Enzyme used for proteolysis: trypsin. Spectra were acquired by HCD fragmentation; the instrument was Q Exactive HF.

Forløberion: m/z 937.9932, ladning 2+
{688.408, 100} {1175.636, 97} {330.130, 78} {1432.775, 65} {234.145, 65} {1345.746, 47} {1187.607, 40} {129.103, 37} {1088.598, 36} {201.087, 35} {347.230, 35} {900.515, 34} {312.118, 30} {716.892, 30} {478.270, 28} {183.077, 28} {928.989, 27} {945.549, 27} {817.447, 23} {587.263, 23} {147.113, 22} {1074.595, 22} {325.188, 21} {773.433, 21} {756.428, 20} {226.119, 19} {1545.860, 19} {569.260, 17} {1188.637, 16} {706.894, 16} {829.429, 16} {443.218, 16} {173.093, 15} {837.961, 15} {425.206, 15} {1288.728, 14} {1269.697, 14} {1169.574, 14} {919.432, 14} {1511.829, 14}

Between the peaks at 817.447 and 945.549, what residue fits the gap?
Observed 128.102, residue mass 128.095, matched to lysine (K).

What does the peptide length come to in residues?
Residue count: 17.

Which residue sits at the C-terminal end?
K (lysine).

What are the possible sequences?
EAELSGITEKEPLMLSK (99%)

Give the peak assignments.
147.113 (y1) | 234.145 (y2) | 347.230 (y3) | 478.270 (y4) | 688.408 (y6) | 817.447 (y7) | 945.549 (y8) | 1074.595 (y9) | 1175.636 (y10) | 1288.728 (y11) | 1345.746 (y12) | 1432.775 (y13) | 716.892 (y13++) | 1545.860 (y14) | 773.433 (y14++) | 837.961 (y15++) | 201.087 (b2) | 330.130 (b3) | 443.218 (b4) | 587.263 (b6) | 129.103 (y1-H2O) | 183.077 (b2-H2O) | 312.118 (b3-H2O) | 425.206 (b4-H2O) | 569.260 (b6-H2O) | 1169.574 (b11-H2O) | 173.093 (a2) | 928.989 (p-H2O++)

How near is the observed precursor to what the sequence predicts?
The expected m/z is 937.9926, making the error +0.6 ppm.

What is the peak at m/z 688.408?
Assignment for m/z 688.408: y6, i.e. the last 6 residues (PLMLSK), charge 1+.

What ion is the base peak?
m/z: 688.408 | Ion: y6 | Description: the last 6 residues (PLMLSK), charge 1+